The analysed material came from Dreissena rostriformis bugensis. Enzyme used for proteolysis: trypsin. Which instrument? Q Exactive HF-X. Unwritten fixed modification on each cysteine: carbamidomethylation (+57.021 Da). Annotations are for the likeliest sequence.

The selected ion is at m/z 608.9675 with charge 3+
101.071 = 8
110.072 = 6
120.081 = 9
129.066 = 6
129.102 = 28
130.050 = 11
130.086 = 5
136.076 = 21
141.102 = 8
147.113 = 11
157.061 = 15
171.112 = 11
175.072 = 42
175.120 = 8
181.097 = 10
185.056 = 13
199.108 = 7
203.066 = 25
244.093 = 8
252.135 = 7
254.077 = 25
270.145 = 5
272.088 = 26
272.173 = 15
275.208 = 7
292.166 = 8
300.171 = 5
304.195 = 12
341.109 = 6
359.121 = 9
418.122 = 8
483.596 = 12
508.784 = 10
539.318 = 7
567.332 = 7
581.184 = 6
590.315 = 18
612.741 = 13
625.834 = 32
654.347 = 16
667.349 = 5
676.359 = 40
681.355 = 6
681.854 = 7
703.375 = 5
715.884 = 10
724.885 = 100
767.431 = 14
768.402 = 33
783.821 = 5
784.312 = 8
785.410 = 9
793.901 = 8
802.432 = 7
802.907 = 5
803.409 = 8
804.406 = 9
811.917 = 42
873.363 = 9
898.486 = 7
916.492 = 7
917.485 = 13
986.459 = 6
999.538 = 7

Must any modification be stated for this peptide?
No, none.

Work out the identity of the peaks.
imm. Y 136.08; internal PT-CO 171.11; a2+ 175.07; y1+ 175.12; internal PT-H2O 181.10; b2-H2O+ 185.06; internal PT 199.11; b2+ 203.07; internal PTA-H2O 252.14; internal PTA 270.15; b3-H2O+ 272.09; y2+ 272.17; b4-H2O+ 359.12; y8++ 508.78; y9++ 590.32; y10++ 625.83; y11-H2O++ 667.35; y11++ 676.36; y12-H2O++ 715.88; y12++ 724.89; y13++ 768.40; y6-NH3+ 785.41; y6+ 802.43; y14-H2O++ 802.91; y14-NH3++ 803.41; y14++ 811.92; y7-NH3+ 898.49; y8-NH3+ 999.54

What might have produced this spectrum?
DSSSPTAYTLSWTRPR (high, 99%)

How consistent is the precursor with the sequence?
Calculation gives m/z 608.9674, hence an error of +0.2 ppm.

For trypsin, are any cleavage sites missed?
None.

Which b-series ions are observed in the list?
b2.

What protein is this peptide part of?
Uncharacterized protein (DPMN_129166, A0A9D4H0Q6, Dreissena polymorpha), residues 542 to 557.